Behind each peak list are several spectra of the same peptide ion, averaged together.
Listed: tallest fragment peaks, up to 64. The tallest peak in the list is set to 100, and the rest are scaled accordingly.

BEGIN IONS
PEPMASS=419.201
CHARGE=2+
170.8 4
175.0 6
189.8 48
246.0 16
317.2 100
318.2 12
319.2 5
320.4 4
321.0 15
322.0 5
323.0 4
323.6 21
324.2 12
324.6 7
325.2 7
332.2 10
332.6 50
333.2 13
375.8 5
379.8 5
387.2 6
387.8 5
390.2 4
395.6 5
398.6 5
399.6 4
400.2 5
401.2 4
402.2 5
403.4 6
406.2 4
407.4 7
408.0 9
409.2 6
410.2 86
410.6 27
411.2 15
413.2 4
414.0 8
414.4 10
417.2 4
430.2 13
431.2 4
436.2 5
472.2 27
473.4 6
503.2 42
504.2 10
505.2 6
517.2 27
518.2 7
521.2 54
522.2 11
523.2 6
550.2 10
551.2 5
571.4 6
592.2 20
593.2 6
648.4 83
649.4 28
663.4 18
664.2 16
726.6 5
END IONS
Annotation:
- 175.0: y1 +R
- 246.0: y2 +A
- 317.2: y3 +A
- 430.2: y4 +I
- 517.2: y5 +S
- 648.4: y6 +M
- 189.8: b1 +[+42.0106]-M[+15.9949]
- 321.0: b2 +M
- 408.0: b3 +S
- 521.2: b4 +I
- 592.2: b5 +A
- 663.4: b6 +A
- 413.2: y4-NH3
- 390.2: b3-H2O
- 503.2: b4-H2O
- 410.2: precursor-H2O^2
- 431.2: y4 iso1
- 504.2: b4-H2O iso1
- 518.2: y5 iso1
- 522.2: b4 iso1
- 593.2: b5 iso1
- 649.4: y6 iso1
Ranked matches:
- [+42.0106]-M[+15.9949]MSIAAR (confidence 0.55)
- [+42.0106]-MM[+15.9949]SIAAR (confidence 0.45)

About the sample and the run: Organism(s): Danio rerio. Frag. method: CID. Fragment masses are of low resolution, good to about 0.5 m/z.